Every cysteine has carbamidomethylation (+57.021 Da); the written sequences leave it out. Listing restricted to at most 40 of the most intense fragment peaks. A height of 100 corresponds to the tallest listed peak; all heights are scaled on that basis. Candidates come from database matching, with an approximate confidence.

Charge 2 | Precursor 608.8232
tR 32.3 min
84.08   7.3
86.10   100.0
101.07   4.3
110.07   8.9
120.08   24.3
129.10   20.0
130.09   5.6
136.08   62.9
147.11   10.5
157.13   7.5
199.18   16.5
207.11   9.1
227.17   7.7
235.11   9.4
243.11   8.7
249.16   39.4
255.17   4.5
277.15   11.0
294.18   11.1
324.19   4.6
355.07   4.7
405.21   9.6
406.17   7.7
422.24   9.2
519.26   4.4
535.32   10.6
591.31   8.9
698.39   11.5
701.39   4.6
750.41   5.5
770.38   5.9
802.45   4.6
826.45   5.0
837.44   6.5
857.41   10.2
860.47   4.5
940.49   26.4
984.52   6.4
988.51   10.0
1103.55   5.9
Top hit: LYNQYLQFK (confidence 0.99)
Formula: C59H85N13O15 | Theoretical neutral mass: 1215.6288 Da | Mass error: +2.5 ppm | Matched intensity: 74% | From protein: Dystonin (DST, Q03001) | Taxon: Homo sapiens | Neutral mass: 1215.632 Da
Peak assignments:
| m/z | ion |
|---|---|
| 86.10 | Imm-L/I |
| 136.08 | Imm-Y |
| 249.16 | a2 |
| 940.49 | y7 |
| 120.08 | Imm-F |
| 129.10 | y1-18 |
| 698.39 | y5 |
| 294.18 | y2 |
| 277.15 | b2 |
| 535.32 | y4 |
| 147.11 | y1 |
| 405.21 | y3-17 |
| 422.24 | y3 |
| 243.11 | internal NQ |
| 406.17 | internal YNQ |
| 84.08 | Imm-K-17 |
| 1103.55 | y8 |
| 130.09 | y1-17 |
| 826.45 | y6 |
| 519.26 | b4 |
| 101.07 | Imm-Q |

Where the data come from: The origin of the sample is Homo sapiens. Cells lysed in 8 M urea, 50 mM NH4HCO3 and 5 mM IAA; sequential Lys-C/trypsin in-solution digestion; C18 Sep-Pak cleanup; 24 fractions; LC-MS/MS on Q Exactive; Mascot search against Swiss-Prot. Conditions of this sample: run type: fraction series; strain: MHCC97H; material: cells; health: hepatocellular carcinoma; method: Q Exactive, data-dependent LC-MS/MS; fraction: fraction 12. Peptides were fragmented with HCD.